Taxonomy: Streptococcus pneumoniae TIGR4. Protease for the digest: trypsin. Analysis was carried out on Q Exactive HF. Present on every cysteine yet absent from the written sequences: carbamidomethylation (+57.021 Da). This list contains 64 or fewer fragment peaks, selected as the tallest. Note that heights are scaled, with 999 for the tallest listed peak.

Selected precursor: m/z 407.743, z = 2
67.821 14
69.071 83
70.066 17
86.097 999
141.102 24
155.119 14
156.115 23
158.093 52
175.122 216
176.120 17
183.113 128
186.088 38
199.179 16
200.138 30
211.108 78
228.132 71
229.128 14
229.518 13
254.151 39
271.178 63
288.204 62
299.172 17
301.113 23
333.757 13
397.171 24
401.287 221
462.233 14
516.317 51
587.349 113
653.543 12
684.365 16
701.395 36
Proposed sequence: INADILR (99%)
Mods: none
Elemental formula: C35H63N11O11
Calculated mass: 813.4709 Da
Explained intensity: 83%
Backbone bonds with an ion: 6 of 6
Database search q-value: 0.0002
From protein: Small ribosomal subunit protein bS6 (rpsF, P66602)
Position in protein: 82-88
Residues whose order the peaks leave open: none
Fragment matches: [(86.097, "L/I immonium"), (158.093, "y1-NH3+"), (175.122, "y1+"), (186.088, "int NA"), (200.138, "a2+"), (211.108, "b2-NH3+"), (228.132, "b2+"), (271.178, "a3+"), (288.204, "y2+"), (299.172, "b3+"), (301.113, "int NAD"), (397.171, "b4-NH3+"), (401.287, "y3+"), (516.317, "y4+"), (587.349, "y5+"), (684.365, "y6-NH3+"), (701.395, "y6+")]